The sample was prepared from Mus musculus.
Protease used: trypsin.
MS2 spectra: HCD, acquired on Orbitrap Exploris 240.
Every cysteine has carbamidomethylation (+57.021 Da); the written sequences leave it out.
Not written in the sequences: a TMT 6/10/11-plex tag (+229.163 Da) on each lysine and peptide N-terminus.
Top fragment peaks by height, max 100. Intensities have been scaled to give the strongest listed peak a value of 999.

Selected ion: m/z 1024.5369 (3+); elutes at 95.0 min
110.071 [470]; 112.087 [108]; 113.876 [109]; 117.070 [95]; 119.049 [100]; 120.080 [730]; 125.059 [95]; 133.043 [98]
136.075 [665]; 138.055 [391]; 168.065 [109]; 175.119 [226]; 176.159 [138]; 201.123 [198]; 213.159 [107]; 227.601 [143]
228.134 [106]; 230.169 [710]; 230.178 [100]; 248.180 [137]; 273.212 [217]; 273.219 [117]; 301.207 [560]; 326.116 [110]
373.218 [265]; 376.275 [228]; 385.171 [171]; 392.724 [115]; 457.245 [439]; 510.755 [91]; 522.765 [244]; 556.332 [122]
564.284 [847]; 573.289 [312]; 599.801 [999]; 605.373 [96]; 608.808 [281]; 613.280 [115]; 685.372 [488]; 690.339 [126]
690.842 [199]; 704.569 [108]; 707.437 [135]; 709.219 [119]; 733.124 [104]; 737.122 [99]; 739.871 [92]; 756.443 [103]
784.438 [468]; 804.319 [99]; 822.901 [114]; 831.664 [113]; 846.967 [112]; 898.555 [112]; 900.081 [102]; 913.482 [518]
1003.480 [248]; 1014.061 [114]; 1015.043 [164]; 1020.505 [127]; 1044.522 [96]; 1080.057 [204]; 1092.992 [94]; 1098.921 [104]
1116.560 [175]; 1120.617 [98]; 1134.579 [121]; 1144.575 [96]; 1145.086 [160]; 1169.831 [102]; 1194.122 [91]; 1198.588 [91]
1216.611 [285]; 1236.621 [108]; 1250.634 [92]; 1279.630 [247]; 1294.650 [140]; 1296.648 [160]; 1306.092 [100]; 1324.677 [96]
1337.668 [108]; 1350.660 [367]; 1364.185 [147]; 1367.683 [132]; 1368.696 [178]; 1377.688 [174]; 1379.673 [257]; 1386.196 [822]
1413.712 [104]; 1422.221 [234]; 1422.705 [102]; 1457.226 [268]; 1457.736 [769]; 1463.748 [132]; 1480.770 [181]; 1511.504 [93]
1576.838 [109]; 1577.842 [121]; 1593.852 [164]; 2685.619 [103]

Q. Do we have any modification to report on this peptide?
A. No.

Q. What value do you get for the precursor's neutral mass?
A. 3070.589 Da = 3 × (m/z − 1.00728).

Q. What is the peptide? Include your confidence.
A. APSAEVEMTAYVLLAYLTSESSRPTR (99%)

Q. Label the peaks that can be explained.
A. 112.087: R-NH3 immonium, 136.075: Y immonium, 175.119: y1, 230.169: intact tag, 273.212: a1, 301.207: b1, 373.218: y3, 385.171: int(PSAE), 510.755: y9++, 556.332: b4, 613.280: int(PSAEVE), 685.372: b5, 756.443: a6, 784.438: b6, 846.967: y15++, 913.482: b7, 1003.480: y9-NH3, 1020.505: y9, 1044.522: b8, 1080.057: y19++, 1116.560: y10-NH3, 1144.575: y20++, 1145.086: y20++ isotope, 1194.122: y21++, 1198.588: b10-H2O, 1216.611: b10, 1279.630: y11-NH3, 1296.648: y11, 1337.668: y24++, 1350.660: y12-NH3, 1367.683: y12, 1368.696: y12 isotope, 1377.688: y25-NH3++, 1379.673: b11, 1386.196: y25++, 1463.748: y13-NH3, 1480.770: y13, 1576.838: y14-NH3, 1577.842: y14-NH3 isotope, 1593.852: y14